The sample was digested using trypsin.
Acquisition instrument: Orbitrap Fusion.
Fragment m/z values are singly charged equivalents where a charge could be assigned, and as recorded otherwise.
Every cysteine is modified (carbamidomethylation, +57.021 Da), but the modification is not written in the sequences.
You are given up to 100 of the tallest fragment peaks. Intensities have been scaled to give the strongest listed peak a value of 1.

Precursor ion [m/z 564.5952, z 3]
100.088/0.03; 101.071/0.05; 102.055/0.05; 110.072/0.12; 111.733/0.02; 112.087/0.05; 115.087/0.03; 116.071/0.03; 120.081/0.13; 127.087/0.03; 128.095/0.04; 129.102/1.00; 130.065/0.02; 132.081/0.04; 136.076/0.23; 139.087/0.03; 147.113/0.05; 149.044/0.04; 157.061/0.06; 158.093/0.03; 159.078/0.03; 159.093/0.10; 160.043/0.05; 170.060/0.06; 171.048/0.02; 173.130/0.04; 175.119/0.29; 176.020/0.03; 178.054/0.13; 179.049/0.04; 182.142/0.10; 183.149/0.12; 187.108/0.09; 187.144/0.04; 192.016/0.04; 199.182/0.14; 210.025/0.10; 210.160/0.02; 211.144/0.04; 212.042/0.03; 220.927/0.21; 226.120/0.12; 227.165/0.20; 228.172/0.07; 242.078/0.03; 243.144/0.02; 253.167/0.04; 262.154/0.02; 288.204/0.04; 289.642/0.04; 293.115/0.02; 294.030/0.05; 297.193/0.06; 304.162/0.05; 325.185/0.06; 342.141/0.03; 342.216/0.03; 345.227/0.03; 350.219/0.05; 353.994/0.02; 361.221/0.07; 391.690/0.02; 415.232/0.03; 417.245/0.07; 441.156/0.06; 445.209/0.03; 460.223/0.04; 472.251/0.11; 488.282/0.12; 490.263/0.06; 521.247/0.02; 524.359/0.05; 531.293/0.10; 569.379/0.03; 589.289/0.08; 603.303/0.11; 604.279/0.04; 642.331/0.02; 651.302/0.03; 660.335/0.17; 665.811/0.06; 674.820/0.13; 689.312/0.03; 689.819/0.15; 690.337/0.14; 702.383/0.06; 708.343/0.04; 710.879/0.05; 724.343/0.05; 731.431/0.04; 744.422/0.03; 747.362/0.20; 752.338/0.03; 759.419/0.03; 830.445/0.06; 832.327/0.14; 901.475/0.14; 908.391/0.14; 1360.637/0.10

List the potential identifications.
YEVHGMDIGSDAIER - 99%

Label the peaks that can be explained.
175.12 = y(1) | 304.16 = y(2) | 417.25 = y(3) | 488.28 = y(4) | 603.30 = y(5) | 690.34 = y(6) | 747.36 = y(7) | 293.12 = b(2) | 832.33 = b(7) | 158.09 = y(1)-NH3 | 102.06 = imm. E | 110.07 = imm. H | 112.09 = imm. R-NH3 | 136.08 = imm. Y

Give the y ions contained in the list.
y1, y2, y3, y4, y5, y6 and y7.

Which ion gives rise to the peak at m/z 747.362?
m/z 747.362 = y(7); the last 7 residues (GSDAIER), charge 1+.

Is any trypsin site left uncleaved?
There are none.